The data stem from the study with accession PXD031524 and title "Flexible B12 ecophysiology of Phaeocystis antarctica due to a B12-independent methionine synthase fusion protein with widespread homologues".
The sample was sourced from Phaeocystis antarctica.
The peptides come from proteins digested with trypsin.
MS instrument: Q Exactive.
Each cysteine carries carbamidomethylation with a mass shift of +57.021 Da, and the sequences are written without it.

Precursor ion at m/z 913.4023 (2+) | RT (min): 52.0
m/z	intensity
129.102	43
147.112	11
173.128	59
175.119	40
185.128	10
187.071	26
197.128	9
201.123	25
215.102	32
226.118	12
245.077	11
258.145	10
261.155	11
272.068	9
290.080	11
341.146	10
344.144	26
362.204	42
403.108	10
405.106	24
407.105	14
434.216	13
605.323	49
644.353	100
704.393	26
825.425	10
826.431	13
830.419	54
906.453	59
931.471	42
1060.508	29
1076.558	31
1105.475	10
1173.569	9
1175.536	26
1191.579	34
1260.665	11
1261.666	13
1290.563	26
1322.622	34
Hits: {"VDECMDGLSDVGSVTNK": 0.99}
Mods: only the fixed ones | Formula: C72H120N20O31S2 | Monoisotopic mass: 1824.7870 Da | Mass error: +1.7 ppm | Intensity explained: 44% | Bonds covered: 11 of 16 | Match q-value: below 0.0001 | Protein match: GST N-terminal domain-containing protein (PANT1444_LOCUS16821, A0A7S0HRT5) | Location: 360-376 | Taxon: Phaeocystis antarctica
Marked peaks: 129.102 (y1-18), 147.112 (y1), 215.102 (b2), 258.145 (int. GLS), 261.155 (y2), 344.144 (b3), 362.204 (y3), 405.106 (int. DEC), 407.105 (int. CMD), 605.323 (y6), 704.393 (y7), 906.453 (y9), 1076.558 (y11), 1173.569 (y12-18), 1191.579 (y12), 1322.622 (y13)